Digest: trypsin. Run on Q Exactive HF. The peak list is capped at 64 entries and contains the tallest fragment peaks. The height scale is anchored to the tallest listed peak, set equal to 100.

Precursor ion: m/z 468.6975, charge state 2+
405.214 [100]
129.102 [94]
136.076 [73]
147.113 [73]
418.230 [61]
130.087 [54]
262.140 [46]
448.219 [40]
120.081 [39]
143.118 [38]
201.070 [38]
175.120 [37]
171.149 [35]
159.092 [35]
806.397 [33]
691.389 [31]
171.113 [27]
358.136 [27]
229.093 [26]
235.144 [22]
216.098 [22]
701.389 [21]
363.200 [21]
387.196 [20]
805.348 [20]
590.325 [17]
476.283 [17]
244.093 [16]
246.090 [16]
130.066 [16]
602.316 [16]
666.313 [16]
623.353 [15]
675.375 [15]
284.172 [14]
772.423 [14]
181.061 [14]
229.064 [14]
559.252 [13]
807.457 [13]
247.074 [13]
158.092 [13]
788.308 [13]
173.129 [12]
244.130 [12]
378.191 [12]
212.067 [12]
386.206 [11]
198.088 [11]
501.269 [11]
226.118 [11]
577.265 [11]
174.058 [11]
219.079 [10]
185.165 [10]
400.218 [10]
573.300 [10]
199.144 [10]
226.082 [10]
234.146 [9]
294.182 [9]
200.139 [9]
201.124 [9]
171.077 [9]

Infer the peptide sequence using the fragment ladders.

Precursor m/z 468.6975, charge 2+, neutral mass 935.380 Da.

The y series is read from the C-terminus and starts from water plus a proton (19.018):
y1 147.113: +128.095 = K
y2 262.140: +115.027 = D
y3 448.219: +186.079 = W
y4 577.265: +129.046 = E
y6 805.348: +228.083 = maybe M + P, or N + N; order not shown
Going from the last y ion to the whole peptide (MH+): 131.04 = M

Sequence with mass gaps: M[228.083 Da]EWDK.

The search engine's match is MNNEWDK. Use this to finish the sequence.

228.083 Da is NN, whose residues add up to 228.086.
Its calculated mass is 935.381 Da, and the precursor gives 935.380.

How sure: very strong, 99%
Peak labels:
y1-H2O: 129.102
y1-NH3: 130.087
y1: 147.113
immonium W: 159.092
b2-NH3: 229.064
y2-H2O: 244.130
b2: 246.090
y2: 262.140
int NNE: 358.136
y3: 448.219
y4-H2O: 559.252
y4: 577.265
y6: 805.348